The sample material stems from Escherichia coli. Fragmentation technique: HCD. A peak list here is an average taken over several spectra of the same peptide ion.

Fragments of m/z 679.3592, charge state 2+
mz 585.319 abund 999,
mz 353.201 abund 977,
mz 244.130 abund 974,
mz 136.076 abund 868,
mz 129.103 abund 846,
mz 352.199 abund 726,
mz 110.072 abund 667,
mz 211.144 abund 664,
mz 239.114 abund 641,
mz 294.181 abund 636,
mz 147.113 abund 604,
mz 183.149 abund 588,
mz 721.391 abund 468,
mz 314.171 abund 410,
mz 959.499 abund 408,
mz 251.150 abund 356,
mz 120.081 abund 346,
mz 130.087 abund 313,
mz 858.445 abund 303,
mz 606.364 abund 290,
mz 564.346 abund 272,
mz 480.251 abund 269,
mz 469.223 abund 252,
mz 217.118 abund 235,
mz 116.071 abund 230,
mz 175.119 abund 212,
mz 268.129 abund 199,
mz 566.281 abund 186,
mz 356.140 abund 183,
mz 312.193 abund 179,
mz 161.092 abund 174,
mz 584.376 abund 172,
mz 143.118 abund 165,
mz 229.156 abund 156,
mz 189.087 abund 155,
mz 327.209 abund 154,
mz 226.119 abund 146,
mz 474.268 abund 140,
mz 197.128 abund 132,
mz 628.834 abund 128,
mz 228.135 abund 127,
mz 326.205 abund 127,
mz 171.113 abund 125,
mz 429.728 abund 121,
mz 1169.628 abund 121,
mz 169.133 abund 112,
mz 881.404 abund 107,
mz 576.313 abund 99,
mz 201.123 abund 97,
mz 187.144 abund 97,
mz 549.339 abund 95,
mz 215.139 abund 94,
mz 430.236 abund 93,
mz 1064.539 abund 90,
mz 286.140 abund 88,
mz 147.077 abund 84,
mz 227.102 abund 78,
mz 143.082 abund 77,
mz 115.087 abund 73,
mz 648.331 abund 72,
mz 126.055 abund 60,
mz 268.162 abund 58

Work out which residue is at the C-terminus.
Lysine, symbol K.

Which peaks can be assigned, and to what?
110.07 = immonium H, 120.08 = immonium F, 129.10 = y1-H2O, 130.09 = y1-NH3, 147.11 = y1, 161.09 = a2, 189.09 = b2, 268.13 = b3-H2O, 286.14 = b3, 294.18 = y2, 312.19 = internal PIT, 352.20 = internal ITH, 429.73 = y8++, 430.24 = y8++ isotope, 480.25 = y9++, 549.34 = y5, 576.31 = y11-H2O++, 585.32 = y11++, 606.36 = y6, 628.83 = y12++, 721.39 = y7, 858.45 = y8, 959.50 = y9, 1064.54 = b11, 1169.63 = y11

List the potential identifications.
- TSPITHN[Deamidated]GVGVFK - 0.99

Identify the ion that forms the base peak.
The ion at m/z 585.319 is y11++, corresponding to the last 11 residues (PITHNGVGVFK), charge 2+.